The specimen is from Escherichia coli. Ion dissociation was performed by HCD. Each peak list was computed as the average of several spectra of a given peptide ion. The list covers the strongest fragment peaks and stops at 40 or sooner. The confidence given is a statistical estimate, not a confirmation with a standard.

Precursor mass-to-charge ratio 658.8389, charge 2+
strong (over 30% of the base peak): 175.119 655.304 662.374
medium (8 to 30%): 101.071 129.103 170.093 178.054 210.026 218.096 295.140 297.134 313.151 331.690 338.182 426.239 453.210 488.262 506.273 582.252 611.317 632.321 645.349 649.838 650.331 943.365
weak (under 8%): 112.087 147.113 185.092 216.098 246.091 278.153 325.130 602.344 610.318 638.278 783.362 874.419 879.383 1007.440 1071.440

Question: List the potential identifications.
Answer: PSQLNDPAYRR (prob. 99%)

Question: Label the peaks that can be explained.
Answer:
ion	m/z
y1	175.12
y5	662.37
y5++	331.69
y10++	610.32
b2	185.09
b3	313.15
b4	426.24
b6	655.30
y5-NH3	645.35
y7-NH3	874.42
b3-H2O	295.14
b6-NH3	638.28
parent-H2O++	649.84
parent-NH3++	650.33
SQ internal	216.10
PAYR internal	488.26
Q immonium	101.07
R-NH3 immonium	112.09

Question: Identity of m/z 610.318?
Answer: m/z 610.318 = y10++; the last 10 residues (SQLNDPAYRR), charge 2+.

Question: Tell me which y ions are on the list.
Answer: y1, y5 and y10.